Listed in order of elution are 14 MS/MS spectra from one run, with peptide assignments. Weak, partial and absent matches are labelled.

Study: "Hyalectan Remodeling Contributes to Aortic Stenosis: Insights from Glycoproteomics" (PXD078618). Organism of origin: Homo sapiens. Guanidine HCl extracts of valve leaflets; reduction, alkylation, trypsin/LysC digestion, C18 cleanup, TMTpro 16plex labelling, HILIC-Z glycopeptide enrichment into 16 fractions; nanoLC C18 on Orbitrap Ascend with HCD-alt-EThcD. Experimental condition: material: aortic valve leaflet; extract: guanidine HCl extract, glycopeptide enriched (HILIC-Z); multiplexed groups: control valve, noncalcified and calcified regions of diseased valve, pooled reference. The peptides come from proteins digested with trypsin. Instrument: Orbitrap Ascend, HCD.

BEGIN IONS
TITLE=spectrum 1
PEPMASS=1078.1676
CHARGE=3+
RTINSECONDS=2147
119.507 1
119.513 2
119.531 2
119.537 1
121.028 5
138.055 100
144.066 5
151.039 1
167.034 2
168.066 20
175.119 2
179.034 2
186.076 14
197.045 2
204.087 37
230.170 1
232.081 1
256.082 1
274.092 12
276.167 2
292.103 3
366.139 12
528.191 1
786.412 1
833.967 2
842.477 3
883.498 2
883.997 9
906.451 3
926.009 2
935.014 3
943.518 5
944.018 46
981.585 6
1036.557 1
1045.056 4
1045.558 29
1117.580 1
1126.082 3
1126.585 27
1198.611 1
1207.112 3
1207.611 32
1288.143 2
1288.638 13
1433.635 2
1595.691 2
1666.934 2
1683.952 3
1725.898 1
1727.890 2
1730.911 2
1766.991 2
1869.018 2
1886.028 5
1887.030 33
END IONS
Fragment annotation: 138.055 oxonium HexNAc fragment | 144.066 oxonium HexNAc fragment | 168.066 oxonium HexNAc-2H2O | 175.119 y1 | 186.076 oxonium HexNAc-H2O | 204.087 oxonium HexNAc | 274.092 oxonium NeuAc-H2O | 276.167 y2 | 292.103 oxonium NeuAc | 366.139 oxonium HexHexNAc | 528.191 oxonium Hex2HexNAc | 842.477 Y0++ | 944.018 Y1++ | 981.585 b3 | 1045.558 Y2++ | 1126.585 Y3++ | 1207.611 Y4++ | 1288.638 Y5++ | 1683.952 Y0 | 1887.030 Y1
Assignment: [+304.2071]-K[+304.2071]EDALN[+1548.5448]ETR
Confidence in the match: 90%
Close rivals: -

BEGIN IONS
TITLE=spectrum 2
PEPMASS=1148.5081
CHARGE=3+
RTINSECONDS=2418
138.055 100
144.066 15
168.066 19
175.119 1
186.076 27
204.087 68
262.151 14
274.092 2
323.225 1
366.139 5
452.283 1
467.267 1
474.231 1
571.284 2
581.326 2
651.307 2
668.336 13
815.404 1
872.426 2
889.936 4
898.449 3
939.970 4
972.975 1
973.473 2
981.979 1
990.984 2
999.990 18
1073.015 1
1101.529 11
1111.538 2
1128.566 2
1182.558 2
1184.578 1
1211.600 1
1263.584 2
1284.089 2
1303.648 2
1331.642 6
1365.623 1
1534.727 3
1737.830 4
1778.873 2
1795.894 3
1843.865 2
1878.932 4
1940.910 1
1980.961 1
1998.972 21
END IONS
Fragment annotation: 138.055 oxonium HexNAc fragment | 144.066 oxonium HexNAc fragment | 168.066 oxonium HexNAc-2H2O | 175.119 y1 | 186.076 oxonium HexNAc-H2O | 204.087 oxonium HexNAc | 262.151 y2 | 366.139 oxonium HexHexNAc | 452.283 b1 | 474.231 y4 | 571.284 y5 | 581.326 b2 | 651.307 y6-NH3 | 668.336 y6 | 815.404 y7 | 872.426 y8 | 898.449 Y0++ | 973.473 y9 | 999.990 Y1++ | 1073.015 Y1+Fuc++ | 1101.529 y10 | 1111.538 b7-NH3 | 1128.566 b7 | 1182.558 Y3++ | 1263.584 Y4++ | 1795.894 Y0 | 1998.972 Y1
Assignment: [+304.2071]-FEN[+1647.6132]QTGFPPPDSR
Confidence in the match: 90%
Close rivals: -

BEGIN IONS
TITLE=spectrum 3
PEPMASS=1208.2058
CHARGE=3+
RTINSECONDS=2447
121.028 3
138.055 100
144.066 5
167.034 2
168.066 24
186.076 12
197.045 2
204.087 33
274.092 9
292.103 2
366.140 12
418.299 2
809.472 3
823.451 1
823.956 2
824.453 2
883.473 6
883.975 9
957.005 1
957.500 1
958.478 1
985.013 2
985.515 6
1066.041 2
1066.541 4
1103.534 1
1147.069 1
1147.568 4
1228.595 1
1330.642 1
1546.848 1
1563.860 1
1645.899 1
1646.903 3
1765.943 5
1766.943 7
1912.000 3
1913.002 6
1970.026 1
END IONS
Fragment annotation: 138.055 oxonium HexNAc fragment | 144.066 oxonium HexNAc fragment | 168.066 oxonium HexNAc-2H2O | 186.076 oxonium HexNAc-H2O | 204.087 oxonium HexNAc | 274.092 oxonium NeuAc-H2O | 292.103 oxonium NeuAc | 366.140 oxonium HexHexNAc | 418.299 b1 | 809.472 b4 | 883.473 Y1++ | 883.975 Y1++ 13C | 985.013 Y2++ | 1066.041 Y3++ | 1066.541 Y3++ 13C | 1147.069 Y4++ | 1765.943 Y1 | 1766.943 Y1 13C | 1912.000 Y1+Fuc | 1913.002 Y1+Fuc 13C
Assignment: [+304.2071]-LYLDHNN[+2059.7349]LTR
Confidence in the match: 90%
Close rivals: -

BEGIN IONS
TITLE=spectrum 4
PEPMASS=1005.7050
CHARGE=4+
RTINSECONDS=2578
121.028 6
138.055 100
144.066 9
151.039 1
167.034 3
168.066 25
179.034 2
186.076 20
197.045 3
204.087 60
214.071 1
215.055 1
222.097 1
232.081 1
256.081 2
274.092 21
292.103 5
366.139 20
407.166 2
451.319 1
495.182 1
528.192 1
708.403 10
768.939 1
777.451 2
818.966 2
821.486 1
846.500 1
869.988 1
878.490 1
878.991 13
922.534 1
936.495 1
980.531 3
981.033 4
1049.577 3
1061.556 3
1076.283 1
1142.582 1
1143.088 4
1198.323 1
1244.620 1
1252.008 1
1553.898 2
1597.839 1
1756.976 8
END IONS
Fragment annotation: 138.055 oxonium HexNAc fragment | 144.066 oxonium HexNAc fragment | 168.066 oxonium HexNAc-2H2O | 186.076 oxonium HexNAc-H2O | 204.087 oxonium HexNAc | 274.092 oxonium NeuAc-H2O | 292.103 oxonium NeuAc | 366.139 oxonium HexHexNAc | 451.319 y1 | 528.192 oxonium Hex2HexNAc | 708.403 y3 | 777.451 Y0++ | 821.486 y4 | 846.500 b6 | 878.991 Y1++ | 922.534 y5 | 980.531 Y2++ | 981.033 Y2++ 13C | 1061.556 Y3++ | 1142.582 Y4++ | 1553.898 Y0 | 1756.976 Y1
Assignment: [+304.2071]-GGNVTLPC[+57.0215]K[+304.2071] carrying about 2466 Da of N-glycan of unsettled composition
Confidence in the match: 90%
Close rivals: -

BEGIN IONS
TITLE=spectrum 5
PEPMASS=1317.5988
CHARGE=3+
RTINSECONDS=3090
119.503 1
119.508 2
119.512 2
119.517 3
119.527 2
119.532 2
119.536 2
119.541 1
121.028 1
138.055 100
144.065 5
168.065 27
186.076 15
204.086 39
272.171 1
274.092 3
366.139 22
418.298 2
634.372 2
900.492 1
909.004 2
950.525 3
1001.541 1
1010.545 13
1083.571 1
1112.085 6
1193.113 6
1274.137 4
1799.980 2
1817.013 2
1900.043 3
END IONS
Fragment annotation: 138.055 oxonium HexNAc fragment | 144.065 oxonium HexNAc fragment | 168.065 oxonium HexNAc-2H2O | 186.076 oxonium HexNAc-H2O | 204.086 oxonium HexNAc | 272.171 y2 | 366.139 oxonium HexHexNAc | 418.298 b1 | 634.372 b3 | 909.004 Y0++ | 1010.545 Y1++ | 1083.571 Y1+Fuc++ | 1112.085 Y2++ | 1193.113 Y3++ | 1274.137 Y4++ | 1817.013 Y0
Assignment: [+304.2071]-ITDIEN[+2133.7717]GSLANIPR
Confidence in the match: 90%
Close rivals: -

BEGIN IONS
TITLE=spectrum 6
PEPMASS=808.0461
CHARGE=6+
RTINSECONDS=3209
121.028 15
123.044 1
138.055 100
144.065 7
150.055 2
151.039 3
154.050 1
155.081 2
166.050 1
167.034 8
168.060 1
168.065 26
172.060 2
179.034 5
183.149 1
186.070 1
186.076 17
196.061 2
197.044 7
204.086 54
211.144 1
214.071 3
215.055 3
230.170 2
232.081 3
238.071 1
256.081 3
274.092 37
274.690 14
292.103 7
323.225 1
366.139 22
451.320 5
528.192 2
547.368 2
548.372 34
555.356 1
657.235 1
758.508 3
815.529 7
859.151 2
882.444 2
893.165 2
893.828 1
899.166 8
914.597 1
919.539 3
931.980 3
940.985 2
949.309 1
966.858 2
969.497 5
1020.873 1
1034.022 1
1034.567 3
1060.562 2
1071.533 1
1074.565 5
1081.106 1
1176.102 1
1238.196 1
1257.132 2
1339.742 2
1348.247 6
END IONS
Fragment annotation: none
Assignment: no peptide assigned

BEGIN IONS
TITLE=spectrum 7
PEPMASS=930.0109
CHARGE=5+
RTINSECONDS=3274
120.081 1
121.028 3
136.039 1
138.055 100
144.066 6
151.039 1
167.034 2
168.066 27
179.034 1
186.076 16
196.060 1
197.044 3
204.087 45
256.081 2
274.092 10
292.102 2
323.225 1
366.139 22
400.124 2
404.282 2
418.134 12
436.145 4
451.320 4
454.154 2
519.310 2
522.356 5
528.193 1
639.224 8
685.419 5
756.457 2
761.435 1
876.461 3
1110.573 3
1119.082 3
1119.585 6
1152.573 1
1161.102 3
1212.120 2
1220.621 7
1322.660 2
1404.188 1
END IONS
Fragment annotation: 120.081 imm. F | 138.055 oxonium HexNAc fragment | 144.066 oxonium HexNAc fragment | 168.066 oxonium HexNAc-2H2O | 186.076 oxonium HexNAc-H2O | 204.087 oxonium HexNAc | 274.092 oxonium NeuAc-H2O | 292.102 oxonium NeuAc | 366.139 oxonium HexHexNAc | 404.282 b1 | 451.320 y1 | 519.310 b2 | 522.356 y2 | 528.193 oxonium Hex2HexNAc | 685.419 y3 | 756.457 y4 | 761.435 b4 | 876.461 b5 | 1119.082 Y0++ | 1119.585 Y0++ 13C | 1152.573 b7 | 1220.621 Y1++
Assignment: [+304.2071]-VDLEDFEN[+2407.8518]NTAYAK[+304.2071] via the M+1 peak
Confidence in the match: 90%
Close rivals: -

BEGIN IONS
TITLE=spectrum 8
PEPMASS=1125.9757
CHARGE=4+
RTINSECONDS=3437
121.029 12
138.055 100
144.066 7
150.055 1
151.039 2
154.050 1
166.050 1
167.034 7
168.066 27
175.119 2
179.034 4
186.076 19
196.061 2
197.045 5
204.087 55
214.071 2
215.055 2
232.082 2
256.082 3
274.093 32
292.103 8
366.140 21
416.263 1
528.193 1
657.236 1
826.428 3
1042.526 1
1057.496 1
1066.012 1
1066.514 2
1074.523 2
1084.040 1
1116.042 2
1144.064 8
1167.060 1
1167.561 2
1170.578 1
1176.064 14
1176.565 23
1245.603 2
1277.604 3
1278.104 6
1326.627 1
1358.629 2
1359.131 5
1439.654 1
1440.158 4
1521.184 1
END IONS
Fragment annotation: 138.055 oxonium HexNAc fragment | 144.066 oxonium HexNAc fragment | 168.066 oxonium HexNAc-2H2O | 175.119 y1 | 186.076 oxonium HexNAc-H2O | 204.087 oxonium HexNAc | 366.140 oxonium HexHexNAc | 416.263 y3 | 528.193 oxonium Hex2HexNAc | 826.428 b5 | 1057.496 b7 | 1074.523 y9-NH3 | 1170.578 b8 | 1176.064 Y1++ | 1176.565 Y1++ 13C | 1277.604 Y2++ | 1278.104 Y2++ 13C | 1358.629 Y3++ | 1359.131 Y3++ 13C | 1439.654 Y4++ | 1440.158 Y4++ 13C
Assignment: [+304.2071]-GTFTDC[+57.0215]ALANM[+15.9949]TEQIR, glycosylated (about 2353 Da of glycan, composition uncertain)
Confidence in the match: 90%
Close rivals: -

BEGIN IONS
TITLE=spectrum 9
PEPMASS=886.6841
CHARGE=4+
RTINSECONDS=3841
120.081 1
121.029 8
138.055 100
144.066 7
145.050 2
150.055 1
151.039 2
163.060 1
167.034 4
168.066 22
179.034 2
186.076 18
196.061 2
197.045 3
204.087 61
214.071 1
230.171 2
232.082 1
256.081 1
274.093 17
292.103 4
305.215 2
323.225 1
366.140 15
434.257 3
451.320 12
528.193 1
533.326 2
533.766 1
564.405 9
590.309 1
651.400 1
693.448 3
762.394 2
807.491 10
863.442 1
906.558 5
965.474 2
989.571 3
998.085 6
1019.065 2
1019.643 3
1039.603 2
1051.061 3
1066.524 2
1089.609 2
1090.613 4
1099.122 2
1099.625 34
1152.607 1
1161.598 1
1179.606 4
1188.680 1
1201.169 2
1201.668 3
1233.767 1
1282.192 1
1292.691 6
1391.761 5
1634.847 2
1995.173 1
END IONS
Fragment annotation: 138.055 oxonium HexNAc fragment | 144.066 oxonium HexNAc fragment | 168.066 oxonium HexNAc-2H2O | 186.076 oxonium HexNAc-H2O | 204.087 oxonium HexNAc | 274.093 oxonium NeuAc-H2O | 292.103 oxonium NeuAc | 305.215 tag ion | 366.140 oxonium HexHexNAc | 434.257 b1 | 451.320 y1 | 528.193 oxonium Hex2HexNAc | 533.326 b2 | 564.405 y2 | 693.448 y3 | 762.394 b4 | 807.491 y4 | 863.442 b5 | 906.558 y5 | 998.085 Y0++ | 1019.643 y6 | 1089.609 b7 | 1099.625 Y1++ | 1188.680 b8 | 1201.169 Y2++ | 1201.668 Y2++ 13C | 1233.767 y8 | 1282.192 Y3++ | 1995.173 Y0
Assignment: [+304.2071]-EVN[+1548.5448]DTLLVNELK[+304.2071]
Confidence in the match: 90%
Close rivals: -

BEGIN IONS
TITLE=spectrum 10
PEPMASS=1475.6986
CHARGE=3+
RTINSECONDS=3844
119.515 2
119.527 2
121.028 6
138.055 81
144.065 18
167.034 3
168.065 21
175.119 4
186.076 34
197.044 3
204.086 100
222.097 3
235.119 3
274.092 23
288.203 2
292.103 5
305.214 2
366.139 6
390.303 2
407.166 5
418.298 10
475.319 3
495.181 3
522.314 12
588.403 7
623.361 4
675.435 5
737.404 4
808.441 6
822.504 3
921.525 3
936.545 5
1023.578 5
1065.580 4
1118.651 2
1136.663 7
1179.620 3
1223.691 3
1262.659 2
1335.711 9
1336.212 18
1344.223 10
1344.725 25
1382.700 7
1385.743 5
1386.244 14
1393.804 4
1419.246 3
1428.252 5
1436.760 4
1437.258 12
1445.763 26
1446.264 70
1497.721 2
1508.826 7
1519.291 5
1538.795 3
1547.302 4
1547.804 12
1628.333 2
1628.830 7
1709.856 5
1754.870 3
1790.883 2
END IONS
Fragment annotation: 138.055 oxonium HexNAc fragment | 144.065 oxonium HexNAc fragment | 168.065 oxonium HexNAc-2H2O | 175.119 y1 | 186.076 oxonium HexNAc-H2O | 204.086 oxonium HexNAc | 235.119 internal PH | 274.092 oxonium NeuAc-H2O | 288.203 y2 | 292.103 oxonium NeuAc | 305.214 tag ion | 366.139 oxonium HexHexNAc | 390.303 a1 | 418.298 b1 | 475.319 b2 | 522.314 y4 | 588.403 b3 | 623.361 y5 | 675.435 b4 | 737.404 y6 | 808.441 y7 | 822.504 b5 | 921.525 y8 | 936.545 b6 | 1023.578 b7 | 1065.580 y10 | 1118.651 b8-H2O | 1136.663 b8 | 1179.620 y11 | 1223.691 b9 | 1344.223 Y0++ | 1344.725 Y0++ 13C | 1393.804 b11 | 1445.763 Y1++ | 1446.264 Y1++ 13C | 1508.826 b12 | 1547.302 Y2++ | 1547.804 Y2++ 13C | 1628.333 Y3++ | 1628.830 Y3++ 13C
Assignment: [+304.2071]-LGLSFNSISAVDN[+1735.6293]GSLANTPHLR via the M+2 peak
Confidence in the match: 90%
Close rivals: -

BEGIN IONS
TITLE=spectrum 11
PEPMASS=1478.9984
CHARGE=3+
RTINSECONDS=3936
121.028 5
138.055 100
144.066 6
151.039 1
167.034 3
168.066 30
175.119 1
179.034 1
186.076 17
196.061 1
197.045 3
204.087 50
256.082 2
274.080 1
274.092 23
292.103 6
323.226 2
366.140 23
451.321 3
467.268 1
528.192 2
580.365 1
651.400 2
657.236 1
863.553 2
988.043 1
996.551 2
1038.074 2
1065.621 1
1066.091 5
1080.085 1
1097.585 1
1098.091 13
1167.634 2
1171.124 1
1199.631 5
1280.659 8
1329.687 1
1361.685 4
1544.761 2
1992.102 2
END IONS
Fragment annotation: 138.055 oxonium HexNAc fragment | 144.066 oxonium HexNAc fragment | 168.066 oxonium HexNAc-2H2O | 186.076 oxonium HexNAc-H2O | 204.087 oxonium HexNAc | 366.140 oxonium HexHexNAc | 451.321 y1 | 528.192 oxonium Hex2HexNAc | 580.365 y2 | 651.400 y3 | 863.553 y5 | 996.551 Y0++ | 1065.621 y7 | 1098.091 Y1++ | 1171.124 Y1+Fuc++ | 1199.631 Y2++ | 1280.659 Y3++ | 1361.685 Y4++ | 1992.102 Y0
Assignment: [+304.2071]-NM[+15.9949]TLFSDLVAEK[+304.2071] carrying about 2442 Da of N-glycan of unsettled composition, taking the precursor as the M+1 isotope peak
Confidence in the match: 90%
Close rivals: -

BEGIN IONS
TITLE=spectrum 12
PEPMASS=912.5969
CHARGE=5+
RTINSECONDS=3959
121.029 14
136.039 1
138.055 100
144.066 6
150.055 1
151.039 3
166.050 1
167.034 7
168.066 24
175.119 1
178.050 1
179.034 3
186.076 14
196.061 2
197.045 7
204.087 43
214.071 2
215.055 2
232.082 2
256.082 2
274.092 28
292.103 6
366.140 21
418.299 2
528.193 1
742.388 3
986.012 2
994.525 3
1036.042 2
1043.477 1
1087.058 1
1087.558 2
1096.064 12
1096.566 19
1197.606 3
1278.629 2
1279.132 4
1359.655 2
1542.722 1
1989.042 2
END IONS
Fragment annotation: 138.055 oxonium HexNAc fragment | 144.066 oxonium HexNAc fragment | 168.066 oxonium HexNAc-2H2O | 175.119 y1 | 186.076 oxonium HexNAc-H2O | 204.087 oxonium HexNAc | 274.092 oxonium NeuAc-H2O | 292.103 oxonium NeuAc | 366.140 oxonium HexHexNAc | 418.299 b1 | 528.193 oxonium Hex2HexNAc | 742.388 y5 | 994.525 Y0++ | 1043.477 y8 | 1096.064 Y1++ | 1096.566 Y1++ 13C | 1197.606 Y2++ | 1278.629 Y3++ | 1279.132 Y3++ 13C | 1359.655 Y4++
Assignment: [+304.2071]-LAN[+2569.9046]LTQGEDQYYLR via the M+1 peak
Confidence in the match: 90%
Close rivals: -

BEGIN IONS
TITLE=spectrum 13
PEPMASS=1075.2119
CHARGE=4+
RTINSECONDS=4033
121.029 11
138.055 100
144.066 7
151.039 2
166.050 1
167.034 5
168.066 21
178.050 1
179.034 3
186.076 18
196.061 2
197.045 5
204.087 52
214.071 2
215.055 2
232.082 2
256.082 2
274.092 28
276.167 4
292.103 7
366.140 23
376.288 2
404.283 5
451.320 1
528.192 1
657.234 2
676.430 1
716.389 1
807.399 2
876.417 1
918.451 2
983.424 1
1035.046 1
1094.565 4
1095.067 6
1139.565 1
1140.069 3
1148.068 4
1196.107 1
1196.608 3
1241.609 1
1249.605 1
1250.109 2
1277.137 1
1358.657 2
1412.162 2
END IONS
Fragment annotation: 138.055 oxonium HexNAc fragment | 144.066 oxonium HexNAc fragment | 168.066 oxonium HexNAc-2H2O | 186.076 oxonium HexNAc-H2O | 204.087 oxonium HexNAc | 274.092 oxonium NeuAc-H2O | 276.167 y2 | 292.103 oxonium NeuAc | 366.140 oxonium HexHexNAc | 376.288 a1 | 404.283 b1 | 528.192 oxonium Hex2HexNAc | 657.234 oxonium HexHexNAcNeuAc | 807.399 b4 | 1140.069 Y1++ | 1241.609 Y2++
Assignment: [+304.2071]-VC[+57.0215]QDC[+57.0215]PLLAPLNDTR, glycosylated (about 2222 Da of glycan, composition uncertain)
Confidence in the match: 90%
Close rivals: -

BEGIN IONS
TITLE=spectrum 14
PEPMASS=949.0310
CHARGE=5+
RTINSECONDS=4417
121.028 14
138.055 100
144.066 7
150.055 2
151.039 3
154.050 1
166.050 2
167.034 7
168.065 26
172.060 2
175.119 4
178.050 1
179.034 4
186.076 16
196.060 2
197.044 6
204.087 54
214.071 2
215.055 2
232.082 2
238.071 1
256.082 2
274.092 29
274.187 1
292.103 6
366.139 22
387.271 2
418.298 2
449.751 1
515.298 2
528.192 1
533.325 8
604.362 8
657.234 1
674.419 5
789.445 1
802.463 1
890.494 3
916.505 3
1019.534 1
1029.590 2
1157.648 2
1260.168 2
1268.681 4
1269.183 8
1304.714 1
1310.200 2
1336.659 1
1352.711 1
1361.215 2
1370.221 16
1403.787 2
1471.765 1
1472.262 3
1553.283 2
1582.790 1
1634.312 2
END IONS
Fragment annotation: 138.055 oxonium HexNAc fragment | 144.066 oxonium HexNAc fragment | 168.065 oxonium HexNAc-2H2O | 175.119 y1 | 186.076 oxonium HexNAc-H2O | 204.087 oxonium HexNAc | 274.092 oxonium NeuAc-H2O | 274.187 y2 | 292.103 oxonium NeuAc | 366.139 oxonium HexHexNAc | 387.271 y3 | 418.298 b1 | 528.192 oxonium Hex2HexNAc | 533.325 b2 | 604.362 b3 | 657.234 oxonium HexHexNAcNeuAc | 674.419 y6 | 789.445 y7 | 802.463 b5 | 890.494 y8 | 916.505 b6 | 1019.534 y9 | 1029.590 b7 | 1157.648 b8 | 1268.681 Y0++ | 1269.183 Y0++ 13C | 1304.714 b9 | 1370.221 Y1++ | 1403.787 b10 | 1471.765 Y2++ | 1472.262 Y2++ 13C
Assignment: [+304.2071]-LDAPTNLQFVN[+2204.7724]ETDSTVLVR
Confidence in the match: 90%
Close rivals: -